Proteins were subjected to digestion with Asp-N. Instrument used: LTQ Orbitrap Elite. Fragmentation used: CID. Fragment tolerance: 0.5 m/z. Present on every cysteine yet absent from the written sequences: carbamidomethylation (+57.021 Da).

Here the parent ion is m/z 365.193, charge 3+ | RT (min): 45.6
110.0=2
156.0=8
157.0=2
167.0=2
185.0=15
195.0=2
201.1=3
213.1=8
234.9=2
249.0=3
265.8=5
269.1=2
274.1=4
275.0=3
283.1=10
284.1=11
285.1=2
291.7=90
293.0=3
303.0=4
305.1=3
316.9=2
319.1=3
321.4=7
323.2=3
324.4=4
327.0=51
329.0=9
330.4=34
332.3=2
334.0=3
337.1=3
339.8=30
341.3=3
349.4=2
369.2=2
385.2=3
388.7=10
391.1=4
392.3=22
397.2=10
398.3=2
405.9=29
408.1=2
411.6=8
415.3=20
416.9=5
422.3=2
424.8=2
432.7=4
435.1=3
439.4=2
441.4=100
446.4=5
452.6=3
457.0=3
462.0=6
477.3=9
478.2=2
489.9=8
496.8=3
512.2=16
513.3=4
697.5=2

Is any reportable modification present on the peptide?
The answer is no.

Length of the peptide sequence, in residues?
Number of residues: 10.

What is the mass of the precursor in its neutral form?
Subtract 1.00728 from the m/z and multiply the result by 3: 1092.557 Da.

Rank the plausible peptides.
{"DPAIDNKALH": 0.99}

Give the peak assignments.
156.0: y1
185.0: a2
213.1: b2
269.1: y2
283.1: y5-17^2+ or y5-18^2+
284.1: b3
291.7: y5^2+
327.0: y9^3+
397.2: b4
398.3: b4 isotope
405.9: y7^2+
441.4: y8^2+
489.9: y9^2+
512.2: b5
513.3: b5 isotope
697.5: y6

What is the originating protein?
Polyadenylate-binding protein, cytoplasmic and nuclear (pab1, P31209), residues 176 to 185.

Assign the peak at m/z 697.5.
The identity of the m/z 697.5 peak is y6: the last 6 residues (DNKALH), charge 1+.

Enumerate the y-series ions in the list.
y1, y2, y5, y6, y7, y8 and y9.

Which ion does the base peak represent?
It is y8^2+ at m/z 441.4: the last 8 residues (AIDNKALH), charge 2+.